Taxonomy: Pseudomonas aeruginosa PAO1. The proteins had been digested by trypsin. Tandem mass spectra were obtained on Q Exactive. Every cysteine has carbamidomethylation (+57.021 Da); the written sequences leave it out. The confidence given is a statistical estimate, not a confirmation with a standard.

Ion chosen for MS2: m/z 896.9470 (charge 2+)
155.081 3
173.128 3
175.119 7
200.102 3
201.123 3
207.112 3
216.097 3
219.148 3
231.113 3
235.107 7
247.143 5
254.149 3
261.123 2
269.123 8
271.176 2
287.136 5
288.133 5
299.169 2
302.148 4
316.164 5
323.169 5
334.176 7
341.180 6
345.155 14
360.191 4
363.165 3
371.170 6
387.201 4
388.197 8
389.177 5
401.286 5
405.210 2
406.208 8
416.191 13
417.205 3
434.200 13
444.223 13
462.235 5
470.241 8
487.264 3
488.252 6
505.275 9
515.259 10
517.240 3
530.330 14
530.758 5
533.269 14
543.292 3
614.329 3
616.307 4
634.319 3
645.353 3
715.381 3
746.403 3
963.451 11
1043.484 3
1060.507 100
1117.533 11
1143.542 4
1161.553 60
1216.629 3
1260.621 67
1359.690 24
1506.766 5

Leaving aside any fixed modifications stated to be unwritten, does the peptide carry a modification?
Negative.

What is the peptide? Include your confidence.
AGASFVVTPGCTDELLR
Match confidence: very high

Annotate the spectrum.
175.119 [y1+]; 401.286 [y3+]; 530.330 [y4+]; 645.353 [y5+]; 746.403 [y6+]; 963.451 [y8+]; 1060.507 [y9+]; 530.758 [y9++]; 1161.553 [y10+]; 1260.621 [y11+]; 1359.690 [y12+]; 1506.766 [y13+]; 200.102 [b3+]; 287.136 [b4+]; 434.200 [b5+]; 533.269 [b6+]; 271.176 [y2-NH3+]; 1043.484 [y9-NH3+]; 1143.542 [y10-H2O+]; 269.123 [b4-H2O+]; 416.191 [b5-H2O+]; 515.259 [b6-H2O+]; 614.329 [b7-H2O+]; 715.381 [b8-H2O+]; 406.208 [a5+]; 505.275 [a6+]; 155.081 [internal-PG]; 173.128 [internal-VT-CO]; 201.123 [internal-VT]; 207.112 [internal-SF-CO]; 216.097 [internal-GAS]; 219.148 [internal-FV-CO]; 235.107 [internal-SF]; 247.143 [internal-FV]; 316.164 [internal-SFV-H2O]; 334.176 [internal-SFV]; 363.165 [internal-GASF]; 405.210 [internal-ASFV]

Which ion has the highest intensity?
Assignment for m/z 1060.507: y9+, i.e. the last 9 residues (PGCTDELLR), charge 1+.

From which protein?
2-dehydro-3-deoxy-phosphogluconate aldolase (eda, O68283), residues 89 to 105.

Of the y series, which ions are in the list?
y1, y3, y4, y5, y6, y8, y9, y10, y11, y12 and y13.